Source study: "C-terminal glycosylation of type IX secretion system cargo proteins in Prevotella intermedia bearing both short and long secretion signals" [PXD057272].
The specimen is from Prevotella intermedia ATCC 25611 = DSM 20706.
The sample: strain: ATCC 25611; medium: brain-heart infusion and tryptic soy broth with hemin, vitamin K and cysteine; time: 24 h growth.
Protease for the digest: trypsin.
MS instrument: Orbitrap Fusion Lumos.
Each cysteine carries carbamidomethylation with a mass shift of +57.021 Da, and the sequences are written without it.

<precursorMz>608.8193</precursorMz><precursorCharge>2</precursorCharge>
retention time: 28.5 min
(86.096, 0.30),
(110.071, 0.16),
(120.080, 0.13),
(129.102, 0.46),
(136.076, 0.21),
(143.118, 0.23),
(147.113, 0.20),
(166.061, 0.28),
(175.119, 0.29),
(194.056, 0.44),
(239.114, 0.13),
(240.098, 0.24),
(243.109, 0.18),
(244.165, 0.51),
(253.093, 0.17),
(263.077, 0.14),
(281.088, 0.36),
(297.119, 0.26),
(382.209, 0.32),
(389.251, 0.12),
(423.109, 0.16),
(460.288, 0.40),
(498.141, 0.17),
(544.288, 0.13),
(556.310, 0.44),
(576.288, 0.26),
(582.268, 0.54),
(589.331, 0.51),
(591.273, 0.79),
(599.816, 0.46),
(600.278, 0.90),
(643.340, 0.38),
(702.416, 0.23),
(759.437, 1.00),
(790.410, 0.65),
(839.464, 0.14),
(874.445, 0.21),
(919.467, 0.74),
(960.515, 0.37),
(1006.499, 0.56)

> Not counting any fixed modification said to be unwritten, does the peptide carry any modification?
No modifications to list.

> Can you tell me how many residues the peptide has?
A total of 11 residues.

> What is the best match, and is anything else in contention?
QQGIFSPNTPK (0.99)

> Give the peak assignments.
86.096 imm L/I, 120.080 imm F, 129.102 y(1)-H2O, 147.113 y(1), 239.114 b(2)-H2O, 240.098 b(2)-NH3, 244.165 y(2), 297.119 b(3)-NH3, 556.310 y(5), 599.816 precursor-H2O(2+), 643.340 y(6), 790.410 y(7), 960.515 y(9)

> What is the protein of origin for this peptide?
Collagenase-like protease (CTI16_05210, A0AAJ3RIL2), residues 316 to 326 (other genes whose proteins hold it: 13).

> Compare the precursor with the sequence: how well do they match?
The calculated m/z comes out at 608.8197, for an error of -0.6 ppm.

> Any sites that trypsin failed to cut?
None.